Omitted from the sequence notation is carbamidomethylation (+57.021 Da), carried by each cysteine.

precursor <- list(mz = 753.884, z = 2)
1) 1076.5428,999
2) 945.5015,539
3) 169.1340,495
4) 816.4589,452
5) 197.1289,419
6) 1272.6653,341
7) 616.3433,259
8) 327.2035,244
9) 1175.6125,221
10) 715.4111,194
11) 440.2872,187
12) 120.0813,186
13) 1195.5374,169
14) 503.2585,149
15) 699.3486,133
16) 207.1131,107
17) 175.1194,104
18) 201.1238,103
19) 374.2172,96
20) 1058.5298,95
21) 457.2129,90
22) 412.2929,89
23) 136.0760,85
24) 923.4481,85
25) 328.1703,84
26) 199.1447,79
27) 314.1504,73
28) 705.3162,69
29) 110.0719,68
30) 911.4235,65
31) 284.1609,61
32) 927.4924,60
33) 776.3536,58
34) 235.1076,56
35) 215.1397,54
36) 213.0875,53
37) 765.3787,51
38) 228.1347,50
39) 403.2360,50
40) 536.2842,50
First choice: FSPVMETVIEQAR
P(correct): 0.99
Modified residues: none; Calculated mass: 1505.7548 Da; Cleavages seen: 10 of 12; Source protein: Phosphoribosylformylglycinamidine synthase subunit PurQ (purQ, A0ABY3Z311)
Marked peaks: 120.0813 = Imm-F, 169.1340 = int PV-CO, 175.1194 = y1, 197.1289 = int PV, 201.1238 = int TV, 207.1131 = a2, 235.1076 = b2, 284.1609 = int SPV, 314.1504 = b3-H2O, 328.1703 = int PVM, 374.2172 = y3, 457.2129 = int PVME, 503.2585 = y4, 616.3433 = y5, 715.4111 = y6, 816.4589 = y7, 927.4924 = y8-H2O, 945.5015 = y8, 1058.5298 = y9-H2O, 1076.5428 = y9, 1175.6125 = y10, 1272.6653 = y11

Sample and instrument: The sample derives from Streptomyces rimosus subsp. rimosus. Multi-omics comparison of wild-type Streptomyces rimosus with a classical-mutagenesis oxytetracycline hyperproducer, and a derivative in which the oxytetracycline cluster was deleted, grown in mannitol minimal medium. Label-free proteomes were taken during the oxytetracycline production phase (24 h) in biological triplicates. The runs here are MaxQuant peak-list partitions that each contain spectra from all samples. Sample details: material: cells. The digestion used trypsin. Acquisition was done on Q Exactive HF. These are deconvoluted peaks, so an ion of higher charge, the precursor included, can appear at its 1+ m/z.